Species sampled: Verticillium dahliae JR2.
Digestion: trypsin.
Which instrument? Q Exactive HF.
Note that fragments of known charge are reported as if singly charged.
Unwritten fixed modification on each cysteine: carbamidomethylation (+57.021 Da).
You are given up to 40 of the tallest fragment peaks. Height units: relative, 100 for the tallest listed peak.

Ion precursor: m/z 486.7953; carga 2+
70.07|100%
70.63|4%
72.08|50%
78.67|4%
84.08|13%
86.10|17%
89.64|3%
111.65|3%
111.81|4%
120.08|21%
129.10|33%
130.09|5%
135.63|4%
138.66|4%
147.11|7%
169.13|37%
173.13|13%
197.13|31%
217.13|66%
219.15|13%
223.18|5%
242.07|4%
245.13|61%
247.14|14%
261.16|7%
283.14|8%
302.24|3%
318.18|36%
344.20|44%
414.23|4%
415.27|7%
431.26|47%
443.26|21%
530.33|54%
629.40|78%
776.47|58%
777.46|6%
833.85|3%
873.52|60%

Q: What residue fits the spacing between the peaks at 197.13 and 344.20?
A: Observed 147.07, residue mass 147.07, matched to phenylalanine (F).

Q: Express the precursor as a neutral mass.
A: (m/z − 1.00728) × 2 = 971.576 Da.

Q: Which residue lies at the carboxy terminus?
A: K = lysine.

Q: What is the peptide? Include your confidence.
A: VPFVVLGNK
Confidence in the match: confident, 99%

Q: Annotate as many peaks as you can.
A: 70.07 is imm(P), 72.08 is imm(V), 84.08 is imm(K-NH3), 86.10 is imm(L/I), 120.08 is imm(F), 129.10 is y1-H2O+, 130.09 is y1-NH3+, 147.11 is y1+, 169.13 is a2+, 197.13 is b2+, 217.13 is int(PF-CO), 219.15 is int(FV-CO), 245.13 is int(PF), 247.14 is int(FV), 261.16 is y2+, 318.18 is y3+, 344.20 is b3+, 414.23 is y4-NH3+, 415.27 is a4+, 431.26 is y4+, 443.26 is b4+, 530.33 is y5+, 629.40 is y6+, 776.47 is y7+, 873.52 is y8+